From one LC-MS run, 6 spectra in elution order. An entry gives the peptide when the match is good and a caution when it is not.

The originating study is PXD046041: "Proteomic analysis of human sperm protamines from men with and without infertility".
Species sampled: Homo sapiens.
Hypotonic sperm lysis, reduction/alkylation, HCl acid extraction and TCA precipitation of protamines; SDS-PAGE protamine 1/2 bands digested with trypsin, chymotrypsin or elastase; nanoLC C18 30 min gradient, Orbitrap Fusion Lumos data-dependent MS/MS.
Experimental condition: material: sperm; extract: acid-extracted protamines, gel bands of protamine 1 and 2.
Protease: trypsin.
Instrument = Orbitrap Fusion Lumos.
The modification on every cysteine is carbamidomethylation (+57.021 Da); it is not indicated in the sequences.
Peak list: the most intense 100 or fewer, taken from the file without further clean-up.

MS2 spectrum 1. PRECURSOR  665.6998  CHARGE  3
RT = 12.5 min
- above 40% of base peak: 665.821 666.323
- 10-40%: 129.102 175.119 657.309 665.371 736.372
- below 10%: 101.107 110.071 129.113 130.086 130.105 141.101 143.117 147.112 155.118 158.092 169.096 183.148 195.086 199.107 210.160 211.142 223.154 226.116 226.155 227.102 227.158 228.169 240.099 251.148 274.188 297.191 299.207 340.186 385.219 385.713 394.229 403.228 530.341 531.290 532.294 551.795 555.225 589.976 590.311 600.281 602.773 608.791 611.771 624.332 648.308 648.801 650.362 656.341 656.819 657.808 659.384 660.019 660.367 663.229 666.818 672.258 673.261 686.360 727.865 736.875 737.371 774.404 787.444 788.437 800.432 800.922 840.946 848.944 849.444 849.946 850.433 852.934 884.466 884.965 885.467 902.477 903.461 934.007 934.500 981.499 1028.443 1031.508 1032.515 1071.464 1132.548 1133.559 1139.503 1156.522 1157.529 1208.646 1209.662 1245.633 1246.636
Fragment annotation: 175.119: y1 +R, 274.188: y2 +V, 403.228: y3 +E, 531.290: y4 +Q, 659.384: y5 +K, 787.444: y6 +Q, 394.229: y6^2, 902.477: y7 +D, 1031.508: y8 +E, 1132.548: y9 +T, 1245.633: y10 +L, 736.372: y12^2 +PE, 800.432: y13^2 +K, 848.944: y14^2 +P, 884.466: y15^2 +A, 589.976: y15^3, 934.007: y16^2 +V, 228.169: b2 +KV, 299.207: b3 +A, 1208.646: b11, 158.092: y1-17, 385.219: y3-18, 385.713: y6-17^2, 727.865: y12-17^2, 210.160: b2-18, 211.142: b2-17, 141.101: b3-18^2, 788.437: b14-17^2, 852.934: b15-17^2, 101.107: a1, 660.019: prec-17^3, 169.096: int(AP), 199.107: int(PE-28), 226.155: int(PK), 227.102: int(PE), 297.191: int(APK), 340.186: int(PEL), 129.113: R immonium, 227.158: int(PK)+i, 532.294: y4+i, 590.311: y15^3+i, 736.875: y12^2+i, 737.371: y12^2+2i, 849.444: y14^2+i, 849.946: y14^2+2i, 884.965: y15^2+i, 885.467: y15^2+2i, 934.500: y16^2+i, 1032.515: y8+i, 1133.559: y9+i, 1246.636: y10+i
Likeliest peptide: KVAPKPELTEDQKQEVR
Match confidence: 0.99
Intensity explained: 35%
Precursor neutral mass: 1994.078 Da

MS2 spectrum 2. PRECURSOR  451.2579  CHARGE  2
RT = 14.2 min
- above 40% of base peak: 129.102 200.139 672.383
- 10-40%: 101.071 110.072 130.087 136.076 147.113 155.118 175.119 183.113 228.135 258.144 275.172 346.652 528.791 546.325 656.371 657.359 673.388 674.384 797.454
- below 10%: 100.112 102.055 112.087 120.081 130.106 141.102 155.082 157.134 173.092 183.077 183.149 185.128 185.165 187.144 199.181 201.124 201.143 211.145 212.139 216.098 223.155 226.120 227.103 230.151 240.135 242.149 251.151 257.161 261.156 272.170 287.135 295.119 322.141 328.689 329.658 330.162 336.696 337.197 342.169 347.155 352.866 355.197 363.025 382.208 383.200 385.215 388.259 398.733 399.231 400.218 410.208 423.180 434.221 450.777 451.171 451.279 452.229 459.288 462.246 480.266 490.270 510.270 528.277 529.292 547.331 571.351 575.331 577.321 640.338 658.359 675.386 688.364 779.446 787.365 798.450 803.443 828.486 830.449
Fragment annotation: 147.113: y1 +K, 275.172: y2 +Q, 388.259: y3 +L, 459.288: y4 +A, 230.151: y4^2, 546.325: y5 +S, 674.384: y6 +Q, 228.135: b2 +NI, 129.102: y1-18, 130.087: y1-17, 257.161: y2-18, 258.144: y2-17, 656.371: y6-18, 657.359: y6-17, 328.689: y6-18^2, 200.139: a2, 287.135: int(QSA), 400.218: int(IQSA), 101.071: Q immonium, 130.106: y1-18+i, 201.143: a2+i, 547.331: y5+i, 658.359: y6-17+i, 675.386: y6+i
Likeliest peptide: NIQSALQK
Match confidence: 0.95
Intensity explained: 45%
Precursor neutral mass: 900.501 Da

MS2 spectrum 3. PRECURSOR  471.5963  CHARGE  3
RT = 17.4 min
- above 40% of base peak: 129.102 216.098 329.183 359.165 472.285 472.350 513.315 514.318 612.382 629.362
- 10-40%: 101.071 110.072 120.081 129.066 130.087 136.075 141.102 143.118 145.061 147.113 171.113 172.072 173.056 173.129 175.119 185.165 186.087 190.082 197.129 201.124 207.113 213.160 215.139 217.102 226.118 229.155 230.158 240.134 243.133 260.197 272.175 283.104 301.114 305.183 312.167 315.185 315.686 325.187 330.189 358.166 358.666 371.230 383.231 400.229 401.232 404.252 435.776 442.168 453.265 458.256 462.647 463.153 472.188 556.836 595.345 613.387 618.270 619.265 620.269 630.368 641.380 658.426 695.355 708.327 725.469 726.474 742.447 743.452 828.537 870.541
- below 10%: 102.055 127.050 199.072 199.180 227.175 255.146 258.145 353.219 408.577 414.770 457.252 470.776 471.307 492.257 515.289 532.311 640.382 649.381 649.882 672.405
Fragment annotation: 147.113: y1 +K, 305.183: y3 +SA, 404.252: y4 +V, 532.311: y5 +Q, 629.362: y6 +P, 315.185: y6^2, 742.447: y7 +L, 870.541: y8 +K, 435.776: y8^2, 556.836: y10^2 +LE, 649.381: y12^2 +GQ, 173.056: b2 +DG, 301.114: b3 +Q, 129.102: y1-18, 130.087: y1-17, 201.124: y2-17, 515.289: y5-17, 258.145: y5-17^2, 283.104: b3-18, 145.061: a2, 325.187: int(PQV), 353.219: int(LEK-18), 371.230: int(LEK), 101.071: Q immonium, 102.055: E immonium, 315.686: y6^2+i, 630.368: y6+i, 649.882: y12^2+i, 743.452: y7+i
Likeliest peptide: DGQLEKLPQVSAK
Match confidence: 0.99
Intensity explained: 28%
Precursor neutral mass: 1411.767 Da

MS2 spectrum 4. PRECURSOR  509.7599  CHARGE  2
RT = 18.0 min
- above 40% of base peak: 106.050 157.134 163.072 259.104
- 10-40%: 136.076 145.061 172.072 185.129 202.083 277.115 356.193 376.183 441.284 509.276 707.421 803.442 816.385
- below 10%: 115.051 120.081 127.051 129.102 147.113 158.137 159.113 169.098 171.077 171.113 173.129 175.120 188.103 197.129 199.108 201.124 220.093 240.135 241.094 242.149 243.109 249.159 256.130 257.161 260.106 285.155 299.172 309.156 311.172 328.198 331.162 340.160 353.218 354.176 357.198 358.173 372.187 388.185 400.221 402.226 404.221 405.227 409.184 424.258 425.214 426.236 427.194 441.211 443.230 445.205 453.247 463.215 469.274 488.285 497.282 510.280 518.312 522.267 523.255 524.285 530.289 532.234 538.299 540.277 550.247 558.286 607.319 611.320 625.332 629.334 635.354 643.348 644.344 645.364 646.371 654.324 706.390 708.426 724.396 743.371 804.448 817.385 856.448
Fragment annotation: nothing assigned
Likeliest peptide: no reliable match
Precursor neutral mass: 1017.505 Da

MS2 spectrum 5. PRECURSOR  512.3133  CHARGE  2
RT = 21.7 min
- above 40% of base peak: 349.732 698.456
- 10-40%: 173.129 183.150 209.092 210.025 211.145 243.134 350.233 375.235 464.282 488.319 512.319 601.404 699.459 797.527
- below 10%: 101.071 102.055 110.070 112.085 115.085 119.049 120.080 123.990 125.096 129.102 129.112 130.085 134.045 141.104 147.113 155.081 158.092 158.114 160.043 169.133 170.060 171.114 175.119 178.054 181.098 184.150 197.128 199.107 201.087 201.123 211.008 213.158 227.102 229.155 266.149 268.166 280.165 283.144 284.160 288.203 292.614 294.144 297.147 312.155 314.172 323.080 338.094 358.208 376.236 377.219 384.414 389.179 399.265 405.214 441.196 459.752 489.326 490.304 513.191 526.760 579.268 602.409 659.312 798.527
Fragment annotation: 175.119: y1 +R, 288.203: y2 +I, 375.235: y3 +S, 488.319: y4 +L, 601.404: y5 +L, 698.456: y6 +P, 349.732: y6^2, 797.527: y7 +V, 399.265: y7^2, 227.102: b2 +EP, 158.092: y1-17, 358.208: y3-17, 209.092: b2-18, 405.214: b4-18, 102.055: a1, 199.107: a2, 169.133: int(PV-28), 173.129: int(LS-28), 183.150: int(PL-28), 197.128: int(PV), 201.123: int(LS), 211.145: int(PL), 129.112: R immonium, 184.150: int(PL-28)+i, 350.233: y6^2+i, 376.236: y3+i, 489.326: y4+i, 602.409: y5+i, 699.459: y6+i, 798.527: y7+i
Likeliest peptide: EPVPLLSIR
Match confidence: 0.99
Intensity explained: 69%
Precursor neutral mass: 1022.612 Da

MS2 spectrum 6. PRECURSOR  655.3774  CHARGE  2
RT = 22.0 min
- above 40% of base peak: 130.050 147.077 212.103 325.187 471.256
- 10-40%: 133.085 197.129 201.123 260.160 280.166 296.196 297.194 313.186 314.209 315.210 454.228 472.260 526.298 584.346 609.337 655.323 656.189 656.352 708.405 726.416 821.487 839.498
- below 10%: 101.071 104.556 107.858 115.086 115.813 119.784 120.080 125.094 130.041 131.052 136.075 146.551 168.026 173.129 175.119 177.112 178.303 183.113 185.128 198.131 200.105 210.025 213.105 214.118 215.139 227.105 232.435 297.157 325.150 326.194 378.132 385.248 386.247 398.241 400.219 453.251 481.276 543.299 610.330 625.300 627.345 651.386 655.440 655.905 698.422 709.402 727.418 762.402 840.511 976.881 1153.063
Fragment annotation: nothing assigned
Likeliest peptide: unassigned
Precursor neutral mass: 1308.740 Da